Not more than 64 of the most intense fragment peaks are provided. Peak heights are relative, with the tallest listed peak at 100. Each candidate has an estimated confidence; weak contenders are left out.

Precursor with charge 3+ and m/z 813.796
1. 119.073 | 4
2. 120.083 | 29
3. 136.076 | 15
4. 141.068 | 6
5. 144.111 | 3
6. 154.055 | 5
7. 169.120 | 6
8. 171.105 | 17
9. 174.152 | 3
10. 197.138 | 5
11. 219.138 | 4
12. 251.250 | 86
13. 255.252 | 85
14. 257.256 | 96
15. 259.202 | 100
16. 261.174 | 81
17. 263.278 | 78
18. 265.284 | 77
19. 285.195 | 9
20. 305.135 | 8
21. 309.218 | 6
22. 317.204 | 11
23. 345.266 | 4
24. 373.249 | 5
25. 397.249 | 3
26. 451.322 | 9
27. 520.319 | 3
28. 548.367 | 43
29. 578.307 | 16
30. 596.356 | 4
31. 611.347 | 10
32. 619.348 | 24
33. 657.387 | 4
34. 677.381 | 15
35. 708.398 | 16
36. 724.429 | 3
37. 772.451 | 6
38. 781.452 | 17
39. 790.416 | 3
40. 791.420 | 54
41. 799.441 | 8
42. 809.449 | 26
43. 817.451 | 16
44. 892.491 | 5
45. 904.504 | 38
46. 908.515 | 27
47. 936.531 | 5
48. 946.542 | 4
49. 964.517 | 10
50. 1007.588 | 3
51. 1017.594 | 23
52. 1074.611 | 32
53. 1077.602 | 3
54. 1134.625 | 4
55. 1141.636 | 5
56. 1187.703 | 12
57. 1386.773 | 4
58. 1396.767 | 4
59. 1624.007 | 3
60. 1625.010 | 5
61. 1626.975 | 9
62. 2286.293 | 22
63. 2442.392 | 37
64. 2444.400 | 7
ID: (tmtpro)-GSEVNIIGIGTSVVTC(cam)PK(tmtpro)
Match confidence: very high, 99%
Competing matches: none
Modified residues: a TMTpro tag on the N-terminus, carbamidomethylation on C16 and a TMTpro tag on K18 | Molecular formula: C94[13C]14H185N23[15N]4O33S | Calculated monoisotopic mass: 2438.3700 Da | Backbone bonds with an ion: 13 of 17 | Neutral mass: 2438.366 Da | Order not fixed by the main ion series: G1-E3, G10-S12
Labelled peaks:
451.322: y1
548.367: y2
708.398: y3
809.449: y4
908.515: y5
1007.588: y6
578.307: b3
677.381: b4
791.420: b5
904.504: b6
1017.594: b7
1074.611: b8
1187.703: b9
1077.602: y7-NH3
Likely also present: (tmtpro)-GWAPTFIGYSM(ox)QGLC(cam)K(tmtpro), 3+, precursor 814.09. Ions: y2 611.347, b3 619.348, y3 724.429, y4 781.452, b5 817.451, b6 964.517, b8 1134.625

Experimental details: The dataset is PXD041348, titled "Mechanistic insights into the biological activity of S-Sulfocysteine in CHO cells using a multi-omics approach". Taxonomy: Cricetulus griseus. Conditions of this sample: run type: fraction series; strain: CHO-K1 GS; material: cells; extract: tryptic peptides, high pH reversed-phase fraction; fraction: fraction 4. Digestion was done with trypsin. Instrument used: timsTOF Pro.